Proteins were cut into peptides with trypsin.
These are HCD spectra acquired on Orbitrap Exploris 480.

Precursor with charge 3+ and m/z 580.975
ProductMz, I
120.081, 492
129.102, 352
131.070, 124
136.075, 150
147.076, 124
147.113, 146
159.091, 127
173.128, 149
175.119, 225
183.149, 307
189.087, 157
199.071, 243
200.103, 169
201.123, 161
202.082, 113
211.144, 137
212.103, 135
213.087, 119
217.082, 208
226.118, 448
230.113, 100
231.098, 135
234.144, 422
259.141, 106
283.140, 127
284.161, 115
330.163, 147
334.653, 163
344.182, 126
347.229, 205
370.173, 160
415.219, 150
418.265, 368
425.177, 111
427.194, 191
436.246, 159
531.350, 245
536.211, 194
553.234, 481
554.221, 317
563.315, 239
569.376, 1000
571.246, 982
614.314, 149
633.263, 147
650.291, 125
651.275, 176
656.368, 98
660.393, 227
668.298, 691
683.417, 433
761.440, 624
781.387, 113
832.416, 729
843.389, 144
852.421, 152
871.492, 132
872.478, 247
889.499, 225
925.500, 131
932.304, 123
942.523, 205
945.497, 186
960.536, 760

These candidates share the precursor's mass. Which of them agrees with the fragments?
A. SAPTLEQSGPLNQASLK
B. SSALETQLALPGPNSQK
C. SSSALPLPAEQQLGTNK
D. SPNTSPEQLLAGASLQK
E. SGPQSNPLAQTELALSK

E. Matches (b and y ions) = 3 for A, 1 for B, 2 for C, 1 for D and 14 for E.

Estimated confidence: very strong
Assignments: {"129.102": "y1-H2O", "147.113": "y1", "183.149": "int(PL-CO)", "200.103": "int(AQ)", "201.123": "y4-NH3^2+", "202.082": "int(SN)", "211.144": "int(PL)", "212.103": "int(NP)", "213.087": "int(TE-H2O)", "226.118": "int(PQ)", "230.113": "int(QT)", "231.098": "int(TE)", "234.144": "y2", "283.140": "int(GPQ)", "344.182": "int(TEL)", "347.229": "y3", "370.173": "b4", "415.219": "int(TELA)", "418.265": "y4", "427.194": "int(PQSN)", "436.246": "y8-H2O^2+", "531.350": "y5", "553.234": "b6-H2O", "554.221": "b6-NH3", "571.246": "b6", "650.291": "b7-H2O", "651.275": "b7-NH3", "660.393": "y6", "668.298": "b7", "761.440": "y7", "781.387": "b8", "852.421": "b9", "871.492": "y8-H2O", "872.478": "y8-NH3", "889.499": "y8", "942.523": "y9-H2O", "960.536": "y9"}